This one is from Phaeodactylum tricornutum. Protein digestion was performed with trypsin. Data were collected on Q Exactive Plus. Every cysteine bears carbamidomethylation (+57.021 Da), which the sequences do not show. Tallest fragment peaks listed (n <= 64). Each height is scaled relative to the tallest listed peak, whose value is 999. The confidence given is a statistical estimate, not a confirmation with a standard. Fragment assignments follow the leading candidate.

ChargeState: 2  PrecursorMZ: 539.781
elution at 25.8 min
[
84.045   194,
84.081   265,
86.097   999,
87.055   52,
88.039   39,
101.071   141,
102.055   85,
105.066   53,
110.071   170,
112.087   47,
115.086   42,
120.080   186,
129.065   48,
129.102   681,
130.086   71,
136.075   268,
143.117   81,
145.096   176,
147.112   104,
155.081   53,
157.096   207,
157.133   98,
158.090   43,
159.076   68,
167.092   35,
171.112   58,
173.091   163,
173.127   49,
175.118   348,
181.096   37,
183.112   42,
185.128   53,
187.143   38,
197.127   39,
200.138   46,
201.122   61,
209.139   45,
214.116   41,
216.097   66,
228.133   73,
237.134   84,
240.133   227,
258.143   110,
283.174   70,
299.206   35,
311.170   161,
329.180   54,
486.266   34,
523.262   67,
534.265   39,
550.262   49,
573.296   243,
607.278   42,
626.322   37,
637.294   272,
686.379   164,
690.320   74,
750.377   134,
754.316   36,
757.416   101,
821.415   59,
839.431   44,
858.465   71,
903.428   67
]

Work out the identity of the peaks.
m/z 175.12: y1 +R
m/z 550.26: y4 +EM(+15.99)V
m/z 637.29: y5 +S
m/z 750.38: y6 +I
m/z 821.42: y7 +A
m/z 157.10: b2 +GV
m/z 258.14: b3 +T
m/z 329.18: b4 +A
m/z 158.09: y1-NH3
m/z 486.27: y4-CH4SO
m/z 573.30: y5-CH4SO
m/z 686.38: y6-CH4SO
m/z 757.42: y7-CH4SO
m/z 858.47: y8-CH4SO
m/z 240.13: b3-H2O
m/z 311.17: b4-H2O
m/z 129.10: a2
m/z 145.10: TA-CO internal
m/z 155.08: TA-H2O internal
m/z 157.13: AI-CO internal
m/z 173.09: TA internal
m/z 173.13: VT-CO internal
m/z 183.11: VT-H2O internal
m/z 185.13: AI internal
m/z 201.12: VT internal
m/z 84.05: E-H2O immonium
m/z 86.10: L/I immonium
m/z 102.06: E immonium
m/z 112.09: R-NH3 immonium

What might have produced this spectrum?
GVTAISEM(+15.99)VR (confidence 0.99)

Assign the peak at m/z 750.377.
The ion observed at m/z 750.377 is y6. It represents the last 6 residues (ISEMVR), charge 1+.

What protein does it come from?
EF-hand domain-containing protein (PHATRDRAFT_54954, B7G8H4), residues 241 to 250.